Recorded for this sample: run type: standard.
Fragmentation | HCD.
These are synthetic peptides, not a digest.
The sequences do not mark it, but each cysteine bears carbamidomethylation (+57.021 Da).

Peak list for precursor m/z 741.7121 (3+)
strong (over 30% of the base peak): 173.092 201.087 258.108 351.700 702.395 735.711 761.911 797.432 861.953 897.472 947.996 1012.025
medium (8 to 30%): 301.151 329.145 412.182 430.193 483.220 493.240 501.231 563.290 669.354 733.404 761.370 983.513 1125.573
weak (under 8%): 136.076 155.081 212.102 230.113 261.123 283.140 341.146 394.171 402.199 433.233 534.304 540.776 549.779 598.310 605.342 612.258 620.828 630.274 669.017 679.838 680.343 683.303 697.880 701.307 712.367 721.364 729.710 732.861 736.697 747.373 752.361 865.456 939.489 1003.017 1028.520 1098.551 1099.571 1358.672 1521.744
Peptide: AEGATAEAGARLPYYPAYVPR, probability 99%
Mods: none
Calculated monoisotopic mass: 2222.1120 Da
Bond coverage: 16 of 20
Fragment assignments:
immonium Y 136.076
a2 173.092
b2 201.087
a3 230.113
b3 258.108
int(PY) 261.123
a4 301.151
b4 329.145
y6++ 351.700
a5 402.199
b5-H2O 412.182
b5 430.193
y7++ 433.233
b6-H2O 483.220
b11++ 493.240
b6 501.231
y4 534.304
b12-H2O++ 540.776
b12++ 549.779
y9++ 563.290
b13++ 598.310
y5 605.342
b7-H2O 612.258
b7 630.274
b14++ 679.838
b14++ isotope 680.343
b8-H2O 683.303
y11++ 697.880
b8 701.307
y6 702.395
y12++ 733.404
p-H2O+++ 735.711
b15-H2O++ 752.361
b15++ 761.370
y13++ 761.911
y14++ 797.432
y15++ 861.953
y7 865.456
y16++ 897.472
y17-NH3++ 939.489
y17++ 947.996
y18++ 983.513
y19-H2O++ 1003.017
y19++ 1012.025
y8 1028.520
b12 1098.551
y9 1125.573
b14 1358.672
b15 1521.744